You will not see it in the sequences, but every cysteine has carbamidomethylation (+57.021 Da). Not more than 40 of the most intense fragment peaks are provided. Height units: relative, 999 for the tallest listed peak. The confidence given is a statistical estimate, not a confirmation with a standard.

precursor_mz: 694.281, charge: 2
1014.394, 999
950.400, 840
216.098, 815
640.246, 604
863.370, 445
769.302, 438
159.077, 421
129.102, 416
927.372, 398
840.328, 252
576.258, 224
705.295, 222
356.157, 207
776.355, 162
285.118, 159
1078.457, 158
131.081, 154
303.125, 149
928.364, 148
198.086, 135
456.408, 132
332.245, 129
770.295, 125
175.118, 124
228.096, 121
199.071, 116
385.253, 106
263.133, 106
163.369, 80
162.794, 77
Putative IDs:
1) ASSQSSAEGM[Oxidation]TCR (prob. 99%)
Share of listed intensity explained: 72% | Bonds covered: 7 of 12 | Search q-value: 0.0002 | Protein: Myomesin 2 (Myom2, A0A8I6AC90) | Location: 116-128 | Species: Rattus norvegicus | Order taken from the database: A1-S2, S3-Q4, G9-C12
Assignments:
a2 131.081
b2 159.077
y1 175.118
int SQ-H2O 198.086
int SQ 216.098
b3-H2O 228.096
b4-H2O 356.157
y5-CH4SO 576.258
y5 640.246
y6-CH4SO 705.295
y6 769.302
y7 840.328
y8 927.372
y9-CH4SO 950.400
y9 1014.394
y10-CH4SO 1078.457

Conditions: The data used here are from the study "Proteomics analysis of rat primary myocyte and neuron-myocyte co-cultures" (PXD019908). The analysed material came from Rattus norvegicus. The peptides come from proteins digested with trypsin. Instrument | Q Exactive.